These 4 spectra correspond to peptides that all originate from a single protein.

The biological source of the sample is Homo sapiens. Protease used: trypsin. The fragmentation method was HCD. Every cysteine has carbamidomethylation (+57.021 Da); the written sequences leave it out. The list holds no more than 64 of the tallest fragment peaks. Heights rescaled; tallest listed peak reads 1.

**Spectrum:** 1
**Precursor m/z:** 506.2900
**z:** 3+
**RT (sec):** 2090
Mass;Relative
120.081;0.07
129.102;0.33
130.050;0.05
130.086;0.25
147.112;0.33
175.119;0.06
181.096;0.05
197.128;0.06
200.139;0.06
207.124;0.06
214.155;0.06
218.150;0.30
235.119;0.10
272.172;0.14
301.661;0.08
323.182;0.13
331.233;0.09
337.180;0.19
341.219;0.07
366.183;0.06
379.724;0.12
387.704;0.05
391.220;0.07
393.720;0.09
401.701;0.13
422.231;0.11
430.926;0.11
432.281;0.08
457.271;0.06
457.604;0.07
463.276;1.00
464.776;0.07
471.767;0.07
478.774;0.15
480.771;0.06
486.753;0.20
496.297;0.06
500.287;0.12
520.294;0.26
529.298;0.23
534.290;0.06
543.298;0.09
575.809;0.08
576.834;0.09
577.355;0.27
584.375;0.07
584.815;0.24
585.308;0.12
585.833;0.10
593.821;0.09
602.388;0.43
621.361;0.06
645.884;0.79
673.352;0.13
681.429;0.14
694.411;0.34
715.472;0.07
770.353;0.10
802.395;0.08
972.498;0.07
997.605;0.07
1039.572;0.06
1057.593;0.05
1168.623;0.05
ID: (+42.01)-SPHRPNAIGLTLAK (0.99)
Explained peaks: 129.102 [y_1-H2O+], 130.050 [b_1+], 130.086 [y_1-NH3+], 147.112 [y_1+], 200.139 [y_2-H2O+], 207.124 [PH-CO internal], 218.150 [y_2+], 235.119 [PH internal], 331.233 [y_3+], 366.183 [b_6++], 391.220 [PHR internal], 401.701 [b_7++], 430.926 [y_12+++], 432.281 [y_4+], 463.276 [y_13+++], 486.753 [b_9++], 500.287 [parent-H2O+++], 534.290 [b_10-H2O++], 543.298 [b_10++], 577.355 [y_11++], 584.375 [y_6-H2O+], 584.815 [b_11-H2O++], 585.308 [b_11-NH3++], 593.821 [b_11++], 602.388 [y_6+], 645.884 [y_12++], 673.352 [PHRPNA internal], 694.411 [y_13++], 715.472 [y_7+], 802.395 [b_7+], 972.498 [b_9+], 997.605 [y_10+], 1168.623 [b_11-H2O+]

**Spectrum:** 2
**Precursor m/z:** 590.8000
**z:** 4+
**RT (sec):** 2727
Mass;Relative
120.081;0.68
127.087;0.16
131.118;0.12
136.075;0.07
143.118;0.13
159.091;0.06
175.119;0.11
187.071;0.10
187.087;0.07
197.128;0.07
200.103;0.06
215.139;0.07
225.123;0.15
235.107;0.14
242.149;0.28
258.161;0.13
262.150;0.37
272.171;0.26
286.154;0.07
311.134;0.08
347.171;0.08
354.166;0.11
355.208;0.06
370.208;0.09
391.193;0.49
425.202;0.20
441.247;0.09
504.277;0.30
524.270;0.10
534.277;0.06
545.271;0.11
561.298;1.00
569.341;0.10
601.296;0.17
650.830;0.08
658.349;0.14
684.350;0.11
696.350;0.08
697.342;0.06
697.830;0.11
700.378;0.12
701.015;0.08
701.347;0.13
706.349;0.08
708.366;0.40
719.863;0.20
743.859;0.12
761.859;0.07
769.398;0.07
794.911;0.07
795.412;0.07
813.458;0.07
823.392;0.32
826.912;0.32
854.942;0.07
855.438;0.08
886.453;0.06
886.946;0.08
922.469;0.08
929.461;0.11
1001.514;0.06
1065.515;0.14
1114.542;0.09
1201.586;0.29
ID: IQQAFPM(+15.99)HREIAVDFGLESR (0.99)
Explained peaks: 120.081 [immonium F], 175.119 [y_1+], 200.103 [QA internal], 225.123 [b_2-NH3+], 242.149 [b_2+], 262.150 [y_2+], 347.171 [QAF internal], 370.208 [b_3+], 391.193 [y_3+], 441.247 [b_4+], 504.277 [y_4+], 561.298 [y_5+], 684.350 [b_11++], 708.366 [y_6+], 719.863 [b_12++], 769.398 [b_13++], 823.392 [y_7+], 826.912 [b_14++], 854.942 [y_15-CH4SO++], 855.438 [y_15-CH4SO++ M+1], 886.946 [y_15++], 922.469 [y_8+]

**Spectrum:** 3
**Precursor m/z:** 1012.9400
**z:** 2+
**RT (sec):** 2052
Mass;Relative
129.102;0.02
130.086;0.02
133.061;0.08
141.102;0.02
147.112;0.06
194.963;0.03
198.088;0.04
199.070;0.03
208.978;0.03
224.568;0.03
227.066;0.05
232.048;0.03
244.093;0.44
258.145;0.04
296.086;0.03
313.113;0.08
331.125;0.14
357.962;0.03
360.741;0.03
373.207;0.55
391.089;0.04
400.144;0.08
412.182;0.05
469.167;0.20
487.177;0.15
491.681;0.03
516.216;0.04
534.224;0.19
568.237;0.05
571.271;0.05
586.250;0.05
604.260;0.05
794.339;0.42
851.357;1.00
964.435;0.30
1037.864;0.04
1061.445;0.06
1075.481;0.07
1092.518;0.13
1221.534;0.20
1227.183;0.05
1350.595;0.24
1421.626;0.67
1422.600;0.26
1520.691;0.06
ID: DQSSSVAEEQ(+0.98)IGPYCPEK (0.99)
Explained peaks: 129.102 [y_1-H2O+], 130.086 [y_1-NH3+], 147.112 [y_1+], 227.066 [b_2-NH3+], 244.093 [b_2+], 258.145 [y_2-H2O+], 313.113 [b_3-H2O+], 331.125 [b_3+], 373.207 [y_3+], 400.144 [b_4-H2O+], 487.177 [b_5-H2O+], 516.216 [y_4-NH3+], 586.250 [b_6-H2O+], 604.260 [b_6+], 1075.481 [y_9-NH3+], 1092.518 [y_9+], 1221.534 [y_10+], 1350.595 [y_11+], 1421.626 [y_12+], 1520.691 [y_13+]

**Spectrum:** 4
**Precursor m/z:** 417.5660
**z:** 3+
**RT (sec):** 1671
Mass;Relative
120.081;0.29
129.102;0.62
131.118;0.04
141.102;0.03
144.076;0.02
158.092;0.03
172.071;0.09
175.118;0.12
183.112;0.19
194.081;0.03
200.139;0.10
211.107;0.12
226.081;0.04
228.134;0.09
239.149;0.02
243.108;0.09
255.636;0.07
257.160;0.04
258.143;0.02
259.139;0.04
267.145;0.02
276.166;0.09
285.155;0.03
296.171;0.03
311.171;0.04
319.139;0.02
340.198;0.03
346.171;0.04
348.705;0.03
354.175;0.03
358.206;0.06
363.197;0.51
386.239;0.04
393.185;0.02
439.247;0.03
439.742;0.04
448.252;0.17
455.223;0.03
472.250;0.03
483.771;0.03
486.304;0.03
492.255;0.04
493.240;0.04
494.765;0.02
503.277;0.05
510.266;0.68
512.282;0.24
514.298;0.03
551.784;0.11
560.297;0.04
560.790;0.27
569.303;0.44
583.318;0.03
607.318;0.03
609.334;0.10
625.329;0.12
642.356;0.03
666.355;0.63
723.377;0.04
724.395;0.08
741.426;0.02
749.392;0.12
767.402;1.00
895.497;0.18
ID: LNGAKTGVFSTR (0.99)
Explained peaks: 120.081 [immonium F], 144.076 [NG-CO internal], 158.092 [y_1-NH3+], 172.071 [NG internal], 175.118 [y_1+], 200.139 [a_2+], 211.107 [b_2-NH3+], 228.134 [b_2+], 243.108 [NGA internal], 255.636 [y_4++], 257.160 [a_3+], 258.143 [TGV internal], 259.139 [y_2-NH3+], 267.145 [b_3-H2O+], 276.166 [y_2+], 285.155 [b_3+], 346.171 [y_3-NH3+], 358.206 [GAKT internal], 363.197 [y_3+], 386.239 [KTGV internal], 439.247 [y_8-H2O++], 439.742 [y_8-NH3++], 448.252 [y_8++], 483.771 [y_9++], 492.255 [y_4-H2O+], 493.240 [y_4-NH3+], 503.277 [y_10-H2O++], 510.266 [y_4+], 512.282 [y_10++], 560.297 [y_11-H2O++], 560.790 [y_11-NH3++], 569.303 [y_11++], 609.334 [y_5+], 625.329 [b_7-NH3+], 642.356 [b_7+], 666.355 [y_6+], 724.395 [b_8-NH3+], 741.426 [b_8+], 749.392 [y_7-H2O+], 767.402 [y_7+], 895.497 [y_8+]

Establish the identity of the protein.
tRNA (adenine(37)-N6)-methyltransferase (TRMO, Q9BU70).

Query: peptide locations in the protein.
LNGAKTGVFSTR (106-117), SPHRPNAIGLTLAK (118-131), IQQAFPMHREIAVDFGLESR (240-259), DQSSSVAEEQIGPYCPEK (261-278).

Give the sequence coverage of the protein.
The coverage comes to 64 of 441 residues, or 15%.